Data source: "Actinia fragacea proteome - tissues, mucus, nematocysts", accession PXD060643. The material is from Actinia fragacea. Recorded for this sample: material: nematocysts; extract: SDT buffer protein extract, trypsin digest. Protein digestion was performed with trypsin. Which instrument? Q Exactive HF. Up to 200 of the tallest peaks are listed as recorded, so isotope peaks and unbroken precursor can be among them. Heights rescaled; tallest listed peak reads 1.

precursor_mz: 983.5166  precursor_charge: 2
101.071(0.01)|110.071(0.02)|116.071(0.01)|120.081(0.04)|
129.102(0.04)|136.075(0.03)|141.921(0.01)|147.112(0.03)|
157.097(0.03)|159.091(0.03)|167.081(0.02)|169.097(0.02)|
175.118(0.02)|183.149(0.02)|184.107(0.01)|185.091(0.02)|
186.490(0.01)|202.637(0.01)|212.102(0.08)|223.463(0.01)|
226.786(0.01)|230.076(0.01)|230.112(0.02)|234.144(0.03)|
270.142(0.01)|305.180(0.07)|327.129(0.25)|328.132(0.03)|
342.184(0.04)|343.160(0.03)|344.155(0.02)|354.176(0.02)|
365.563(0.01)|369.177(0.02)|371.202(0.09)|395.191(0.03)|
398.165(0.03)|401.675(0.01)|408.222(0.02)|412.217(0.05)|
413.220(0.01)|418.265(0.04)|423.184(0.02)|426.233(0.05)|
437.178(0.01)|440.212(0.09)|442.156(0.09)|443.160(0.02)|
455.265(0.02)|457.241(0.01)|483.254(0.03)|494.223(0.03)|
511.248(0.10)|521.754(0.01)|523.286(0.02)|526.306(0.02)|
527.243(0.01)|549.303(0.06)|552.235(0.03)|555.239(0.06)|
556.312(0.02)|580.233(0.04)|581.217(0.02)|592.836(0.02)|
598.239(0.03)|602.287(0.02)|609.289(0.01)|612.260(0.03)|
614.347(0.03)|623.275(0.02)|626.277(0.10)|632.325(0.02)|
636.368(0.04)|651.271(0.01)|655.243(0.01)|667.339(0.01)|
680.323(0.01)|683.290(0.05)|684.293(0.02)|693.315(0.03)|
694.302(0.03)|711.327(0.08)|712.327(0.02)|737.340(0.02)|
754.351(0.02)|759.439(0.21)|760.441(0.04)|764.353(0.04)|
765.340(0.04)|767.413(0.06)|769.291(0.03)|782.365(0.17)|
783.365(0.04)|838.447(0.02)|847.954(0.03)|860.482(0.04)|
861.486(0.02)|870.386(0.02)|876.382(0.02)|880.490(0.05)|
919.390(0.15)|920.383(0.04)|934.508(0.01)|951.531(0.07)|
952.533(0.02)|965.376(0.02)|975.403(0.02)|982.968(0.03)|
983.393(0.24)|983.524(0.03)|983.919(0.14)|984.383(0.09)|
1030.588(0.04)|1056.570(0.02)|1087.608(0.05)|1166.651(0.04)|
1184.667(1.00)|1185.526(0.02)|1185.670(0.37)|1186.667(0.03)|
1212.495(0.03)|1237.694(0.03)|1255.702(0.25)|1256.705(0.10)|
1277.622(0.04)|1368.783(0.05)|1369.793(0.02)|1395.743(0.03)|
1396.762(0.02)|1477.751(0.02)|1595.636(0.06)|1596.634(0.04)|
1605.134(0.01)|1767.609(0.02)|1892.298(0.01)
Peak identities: 1184.67: y12 | 1185.67: y12 isotope | 327.13: int(DPN) | 1255.70: y13 | 759.44: y7 | 782.37: b8 | 511.25: int(PNDLA) | 1256.71: y13 isotope | 440.21: int(PNDL) | 442.16: int(DPND) | 711.33: b7 | 212.10: int(PN) | 305.18: y3 | 549.30: y5 | 1087.61: y11 | 1368.78: y14 | 426.23: int(PGGLT) | 760.44: y7 isotope | 860.48: y8 | 418.27: y4 | 1166.65: y12-H2O | 783.37: b8 isotope | 765.34: b8-NH3 | 580.23: b6-H2O | 764.35: b8-H2O | 129.10: a2 | 1030.59: y10 | 342.18: int(PIM) | 693.32: b7-H2O | 234.14: y2 | 1186.67: y12 2nd isotope | 1237.69: y13-H2O | 328.13: int(DPN) isotope | 147.11: y1 | 847.95: y17++ | 157.10: b2 | 343.16: int(NDL) | 598.24: b6 | 694.30: b7-NH3 | 581.22: b6-NH3 | 523.29: int(PGGLTP) | 526.31: int(PIMIA) | 1369.79: y14 isotope | 169.10: int(AP) | 861.49: y8 isotope | 369.18: b4 | 443.16: int(DPND) isotope | 712.33: b7 isotope | 455.27: int(PIMI) | 592.84: y12++ | 230.08: int(ND) | 184.11: int(PN-CO)
Top candidate: GVDPNDLAPGGLTPIMIASK
Conf.: 0.99
Elemental formula: C86H144N22O28S
Calculated mass: 1965.0241 Da
Share of listed intensity explained: 60%
Cleavages seen: 15 of 19
From protein: Poly [ADP-ribose] polymerase tankyrase-like (LOC116301320, A0A6P8IH97)
Location: 617-636
Residues the ladder does not order: G1-V2, N5-D6, G11-L12, P14-I15